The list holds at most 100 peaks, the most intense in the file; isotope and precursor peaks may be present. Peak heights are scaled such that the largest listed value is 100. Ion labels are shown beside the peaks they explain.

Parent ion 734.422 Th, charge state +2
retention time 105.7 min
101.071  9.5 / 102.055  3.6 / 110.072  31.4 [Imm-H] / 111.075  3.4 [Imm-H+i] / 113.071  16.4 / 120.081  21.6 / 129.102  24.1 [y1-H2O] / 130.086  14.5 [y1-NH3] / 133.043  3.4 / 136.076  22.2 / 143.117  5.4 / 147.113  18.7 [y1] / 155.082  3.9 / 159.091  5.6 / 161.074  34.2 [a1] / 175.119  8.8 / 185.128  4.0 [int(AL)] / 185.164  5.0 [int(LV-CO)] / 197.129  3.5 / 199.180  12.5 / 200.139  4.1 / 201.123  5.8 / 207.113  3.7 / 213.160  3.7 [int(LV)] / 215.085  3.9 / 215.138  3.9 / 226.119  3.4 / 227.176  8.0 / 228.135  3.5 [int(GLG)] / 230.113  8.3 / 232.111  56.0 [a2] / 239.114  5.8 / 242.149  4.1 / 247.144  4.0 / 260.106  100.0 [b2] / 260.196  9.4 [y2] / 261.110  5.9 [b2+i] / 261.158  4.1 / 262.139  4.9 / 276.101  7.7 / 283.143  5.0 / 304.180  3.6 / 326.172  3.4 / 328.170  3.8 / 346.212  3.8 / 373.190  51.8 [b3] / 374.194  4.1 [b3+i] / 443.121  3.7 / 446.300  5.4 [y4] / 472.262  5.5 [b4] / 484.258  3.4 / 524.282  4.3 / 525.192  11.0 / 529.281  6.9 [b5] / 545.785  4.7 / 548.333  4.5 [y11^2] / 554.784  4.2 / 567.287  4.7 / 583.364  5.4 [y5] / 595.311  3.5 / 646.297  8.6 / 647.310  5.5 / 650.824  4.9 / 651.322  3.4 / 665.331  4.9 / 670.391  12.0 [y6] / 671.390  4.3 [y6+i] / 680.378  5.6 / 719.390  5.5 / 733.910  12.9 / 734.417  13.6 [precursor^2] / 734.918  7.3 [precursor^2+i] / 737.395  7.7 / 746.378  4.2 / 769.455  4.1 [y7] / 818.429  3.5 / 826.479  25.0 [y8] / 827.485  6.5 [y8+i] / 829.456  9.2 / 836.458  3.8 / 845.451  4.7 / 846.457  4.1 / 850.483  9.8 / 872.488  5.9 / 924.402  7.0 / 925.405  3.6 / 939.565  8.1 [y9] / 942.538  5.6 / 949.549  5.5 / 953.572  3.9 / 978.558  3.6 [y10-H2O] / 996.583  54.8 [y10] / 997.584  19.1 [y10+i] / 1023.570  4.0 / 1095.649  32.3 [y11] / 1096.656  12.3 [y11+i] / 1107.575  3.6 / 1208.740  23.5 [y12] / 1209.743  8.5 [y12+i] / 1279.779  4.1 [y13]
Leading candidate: [+57.0215]-MALVGLGVSHSVLK (prob. 80%); else M[+57.0215]ALVGLGVSHSVLK (prob. 5%)
Protein: Cytochrome b-c1 complex subunit 2, mitochondrial (Uqcrc2, Q9DB77); Residues: 218-231; Organism: Mus musculus; Neutral mass: 1466.829 Da

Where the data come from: The biological material was derived from Mus musculus. Sample conditions: genotype: wild type. Peptides were produced with trypsin as the protease. Spectra were acquired by HCD fragmentation; the instrument was Q Exactive Plus.